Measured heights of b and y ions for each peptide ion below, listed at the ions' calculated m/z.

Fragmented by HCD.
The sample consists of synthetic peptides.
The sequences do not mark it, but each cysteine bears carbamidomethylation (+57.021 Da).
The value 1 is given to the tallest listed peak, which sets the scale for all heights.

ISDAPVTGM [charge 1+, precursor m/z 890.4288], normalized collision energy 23
(777.345, 0.020) y8
(741.378, 0.190) b8
(690.313, 0.030) y7
(684.356, 0.250) b7
(583.309, 0.360) b6
(575.286, 0.090) y6
(504.249, 1.000) y5
(484.240, 0.100) b5
(387.187, 0.080) b4
(316.150, 0.020) b3
(308.127, 0.040) y3

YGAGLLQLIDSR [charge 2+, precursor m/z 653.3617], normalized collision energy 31
(1142.653, 0.170) y11
(1085.631, 0.100) y10
(1044.572, 0.030) b10
(1014.594, 0.350) y9
(957.573, 0.190) y8
(929.545, 0.020) b9
(844.489, 1.000) y7
(816.461, 0.050) b8
(731.405, 0.770) y6
(703.377, 0.060) b7
(603.346, 0.460) y5
(575.319, 0.100) b6
(571.830, 0.030) y11++
(543.319, 0.030) y10++
(490.262, 0.300) y4
(462.235, 0.210) b5
(422.748, 0.030) y7++
(377.178, 0.260) y3
(349.151, 0.180) b4
(292.129, 0.140) b3
(262.151, 0.550) y2
(221.092, 0.440) b2
(175.119, 0.060) y1

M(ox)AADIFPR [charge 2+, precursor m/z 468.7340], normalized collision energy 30
(789.425, 0.390) y7
(718.388, 1.000) y6
(647.351, 0.830) y5
(532.324, 0.690) y4
(419.240, 0.570) y3
(405.144, 0.110) b4
(290.117, 0.200) b3
(272.172, 0.390) y2
(219.080, 0.570) b2
(175.119, 0.190) y1

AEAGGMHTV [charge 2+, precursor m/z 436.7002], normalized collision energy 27
(801.356, 0.050) y8
(672.313, 1.000) y7
(601.276, 0.350) y6
(544.255, 0.080) y5
(487.233, 0.030) y4
(356.193, 0.110) y3
(336.660, 0.040) y7++
(301.142, 0.050) y6++
(272.124, 0.070) b3
(219.134, 0.020) y2
(201.087, 0.680) b2
(118.086, 0.120) y1
(110.071, 0.010) Imm-H

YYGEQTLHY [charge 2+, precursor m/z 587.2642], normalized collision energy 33
(1010.458, 0.200) y8
(992.447, 0.020) b8
(847.394, 1.000) y7
(790.373, 0.090) y6
(661.330, 0.100) y5
(533.272, 0.120) y4
(505.733, 0.030) y8++
(432.224, 0.150) y3
(384.155, 0.080) b3
(327.134, 0.150) b2
(319.140, 0.960) y2
(182.081, 0.020) y1

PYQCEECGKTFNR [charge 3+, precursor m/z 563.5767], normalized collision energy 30
(1300.541, 0.084) y10
(1140.510, 0.063) y9
(1011.468, 0.126) y8
(882.425, 0.189) y7
(796.335, 1.000) y12++
(722.394, 0.179) y6
(714.803, 0.610) y11++
(650.774, 0.558) y10++
(570.759, 0.095) y9++
(549.213, 0.053) b4
(537.278, 0.432) y4
(506.237, 0.084) y8++
(441.716, 0.126) y7++
(436.230, 0.084) y3
(389.182, 0.168) b3
(261.123, 0.274) b2
(175.119, 0.168) y1

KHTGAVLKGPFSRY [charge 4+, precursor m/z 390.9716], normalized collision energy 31
(967.536, 0.023) y8
(854.452, 0.140) y7
(726.357, 1.000) y6
(707.420, 0.035) b7
(690.399, 0.023) b13++
(669.336, 0.233) y5
(597.835, 0.058) y11++
(594.336, 0.047) b6
(572.283, 0.302) y4
(569.324, 0.058) y10++
(533.806, 0.116) y9++
(495.267, 0.105) b5
(484.272, 0.430) y8++
(427.730, 0.616) y7++
(425.214, 0.512) y3
(424.230, 0.035) b4
(363.682, 0.047) y6++
(356.206, 0.023) y9+++
(338.182, 0.047) y2
(335.171, 0.174) y5++
(323.184, 0.023) y8+++
(297.672, 0.012) b6++
(266.161, 0.116) b2
(248.137, 0.023) b5++
(212.619, 0.023) b4++
(184.108, 0.023) b3++
(182.081, 0.081) y1
(133.584, 0.012) b2++